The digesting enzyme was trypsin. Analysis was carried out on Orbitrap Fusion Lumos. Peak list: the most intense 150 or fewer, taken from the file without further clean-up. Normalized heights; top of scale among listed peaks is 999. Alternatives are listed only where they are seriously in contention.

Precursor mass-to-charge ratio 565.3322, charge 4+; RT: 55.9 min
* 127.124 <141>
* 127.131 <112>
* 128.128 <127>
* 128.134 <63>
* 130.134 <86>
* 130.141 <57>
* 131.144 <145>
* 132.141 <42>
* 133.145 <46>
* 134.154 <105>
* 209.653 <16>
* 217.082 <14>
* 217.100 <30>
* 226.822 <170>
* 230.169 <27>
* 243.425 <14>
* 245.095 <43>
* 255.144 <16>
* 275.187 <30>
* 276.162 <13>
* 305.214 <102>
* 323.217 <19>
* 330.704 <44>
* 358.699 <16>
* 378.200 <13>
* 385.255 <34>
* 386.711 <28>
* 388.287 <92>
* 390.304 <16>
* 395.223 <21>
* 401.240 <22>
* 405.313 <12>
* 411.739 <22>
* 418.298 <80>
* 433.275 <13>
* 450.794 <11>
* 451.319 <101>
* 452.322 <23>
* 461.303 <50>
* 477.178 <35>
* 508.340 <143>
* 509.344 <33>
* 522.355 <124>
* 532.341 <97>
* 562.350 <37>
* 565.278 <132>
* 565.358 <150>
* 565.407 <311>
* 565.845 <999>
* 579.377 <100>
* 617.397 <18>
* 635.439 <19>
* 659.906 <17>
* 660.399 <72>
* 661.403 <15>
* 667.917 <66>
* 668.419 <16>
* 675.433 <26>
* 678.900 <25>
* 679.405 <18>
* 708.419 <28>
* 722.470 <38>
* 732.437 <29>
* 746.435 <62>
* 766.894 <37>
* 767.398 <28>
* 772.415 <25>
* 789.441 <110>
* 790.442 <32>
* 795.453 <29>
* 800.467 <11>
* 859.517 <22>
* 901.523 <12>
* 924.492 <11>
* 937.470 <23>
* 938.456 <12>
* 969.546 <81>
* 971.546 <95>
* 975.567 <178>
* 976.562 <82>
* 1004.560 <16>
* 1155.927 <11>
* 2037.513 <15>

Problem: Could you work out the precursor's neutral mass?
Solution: That works out to 2257.300 Da: (m/z − 1.00728) × 4.

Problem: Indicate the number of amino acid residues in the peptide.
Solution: 12 amino acid residues.

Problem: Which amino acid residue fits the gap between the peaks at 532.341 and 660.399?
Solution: The interval measures 128.058 and matches glutamine (Q), residue mass 128.059.

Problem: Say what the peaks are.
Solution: reporter at 127.124; reporter at 127.131; reporter at 128.128; reporter at 128.134; reporter at 130.134; reporter at 130.141; reporter at 131.144; reporter at 132.141; reporter at 133.145; reporter at 134.154; whole tag at 305.214; a1 at 390.304; b1 at 418.298; y1 at 451.319; y1 iso1 at 452.322; y2 at 508.340; y2 iso1 at 509.344; b2 at 532.341; y3-17 at 562.350; y3 at 579.377; b3 at 660.399; b3 iso1 at 661.403; b6^2+ at 667.917; b6^2+ iso1 at 668.419; int. EIK[+304.2071] at 675.433; y7^2+ at 678.900; y7^2+ iso1 at 679.405; y4 at 708.419; b7^2+ at 732.437; b4-17 at 772.415; b4 at 789.441; b4 iso1 at 790.442; y5 at 795.453; y6 at 924.492

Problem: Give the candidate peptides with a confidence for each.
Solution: [+304.2071]-LNQEIK[+304.2071]ESEAGK[+304.2071]
Match probability: 0.99
Close rivals: none found

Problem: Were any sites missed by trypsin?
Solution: After K6; 1 in total.

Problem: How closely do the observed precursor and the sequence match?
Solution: The computed m/z is 565.3348; the error is therefore -4.5 ppm.